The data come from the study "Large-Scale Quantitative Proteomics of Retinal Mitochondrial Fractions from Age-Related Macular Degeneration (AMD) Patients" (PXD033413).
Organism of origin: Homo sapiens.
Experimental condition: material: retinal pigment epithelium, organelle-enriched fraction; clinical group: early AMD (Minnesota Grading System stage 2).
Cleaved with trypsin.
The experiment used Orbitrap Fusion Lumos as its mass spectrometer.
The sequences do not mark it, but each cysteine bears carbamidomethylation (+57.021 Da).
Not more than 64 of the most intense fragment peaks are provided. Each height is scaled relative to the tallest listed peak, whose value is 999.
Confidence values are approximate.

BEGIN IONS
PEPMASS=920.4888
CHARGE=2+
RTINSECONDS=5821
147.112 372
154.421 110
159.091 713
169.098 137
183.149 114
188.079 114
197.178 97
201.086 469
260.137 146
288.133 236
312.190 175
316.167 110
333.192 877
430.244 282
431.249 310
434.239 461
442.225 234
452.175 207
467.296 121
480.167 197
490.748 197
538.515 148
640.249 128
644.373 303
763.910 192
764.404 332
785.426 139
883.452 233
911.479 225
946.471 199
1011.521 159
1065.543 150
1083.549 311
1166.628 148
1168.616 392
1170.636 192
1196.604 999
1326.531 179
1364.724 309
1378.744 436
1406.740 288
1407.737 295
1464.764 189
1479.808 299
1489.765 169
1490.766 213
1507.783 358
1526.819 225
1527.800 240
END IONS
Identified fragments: 147.11 y1 | 159.09 imm(W) | 169.10 int PA | 201.09 b2 | 260.14 int TW-CO | 288.13 int TW | 312.19 int PLT | 316.17 y2-NH3 | 333.19 y2 | 434.24 y3 | 644.37 y5 | 763.91 y13++ | 785.43 b7 | 911.48 p-H2O++ | 1011.52 b9 | 1065.54 b10-NH3 | 1168.62 a11 | 1196.60 b11 | 1378.74 a13 | 1406.74 b13 | 1407.74 b13 13C | 1489.77 b14-H2O | 1490.77 b14-NH3 | 1507.78 b14 | 1526.82 y13
Putative IDs:
  EALPAFRPEANPLTWK (99%)
Formula: C86H130N22O23 | Calculated mass: 1838.9679 Da | Bonds covered: 8 of 15 | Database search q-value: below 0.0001 | From protein: Alpha-aminoadipic semialdehyde synthase, mitochondrial (AASS, Q9UDR5) | Protein positions: 746-761 | Organism: Homo sapiens | Precursor neutral mass: 1838.963 Da